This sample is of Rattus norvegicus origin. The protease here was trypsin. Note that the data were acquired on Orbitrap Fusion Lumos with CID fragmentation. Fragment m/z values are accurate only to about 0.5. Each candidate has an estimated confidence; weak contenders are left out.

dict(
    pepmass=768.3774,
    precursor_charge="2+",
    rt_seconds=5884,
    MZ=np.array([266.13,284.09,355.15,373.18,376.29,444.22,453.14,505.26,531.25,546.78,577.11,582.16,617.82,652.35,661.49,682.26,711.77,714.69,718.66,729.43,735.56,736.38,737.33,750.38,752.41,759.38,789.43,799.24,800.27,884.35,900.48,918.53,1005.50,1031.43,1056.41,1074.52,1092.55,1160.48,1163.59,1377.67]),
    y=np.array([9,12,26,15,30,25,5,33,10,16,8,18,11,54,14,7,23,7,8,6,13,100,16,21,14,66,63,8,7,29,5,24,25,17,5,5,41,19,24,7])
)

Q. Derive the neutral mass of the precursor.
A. Take the m/z, subtract 1.00728, multiply what remains by 2, and you get 1534.740 Da.

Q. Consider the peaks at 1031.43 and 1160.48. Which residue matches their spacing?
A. The residue matching the gap of 129.05 is glutamate (E), residue mass 129.04.

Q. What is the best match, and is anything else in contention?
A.
  [+42.0106]-ATSAASSEHFEK[+229.1629], firm

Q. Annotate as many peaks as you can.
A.
376.29 → y(1)+
505.26 → y(2)+
652.35 → y(3)+
789.43 → y(4)+
918.53 → y(5)+
1005.50 → y(6)+
1092.55 → y(7)+
546.78 → y(7)++
1163.59 → y(8)+
582.16 → y(8)++
617.82 → y(9)++
661.49 → y(10)++
711.77 → y(11)++
373.18 → b(4)+
444.22 → b(5)+
531.25 → b(6)+
884.35 → b(9)+
1031.43 → b(10)+
1160.48 → b(11)+
900.48 → y(5)-H2O+
1074.52 → y(7)-H2O+
284.09 → b(3)-H2O+
355.15 → b(4)-H2O+
729.43 → b(8)-H2O+
759.38 → p-H2O++

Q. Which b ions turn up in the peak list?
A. b4, b5, b6, b9, b10 and b11.

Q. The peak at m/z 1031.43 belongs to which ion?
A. The signal at m/z 1031.43 is annotated b(10)+: the first 10 residues (ATSAASSEHF), charge 1+.

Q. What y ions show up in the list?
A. y1, y2, y3, y4, y5, y6, y7, y8, y9, y10 and y11.

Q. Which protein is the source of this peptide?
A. Vesicle transport through interaction with t-SNAREs homolog 1B (Vti1b, P58200), residues 2 to 13.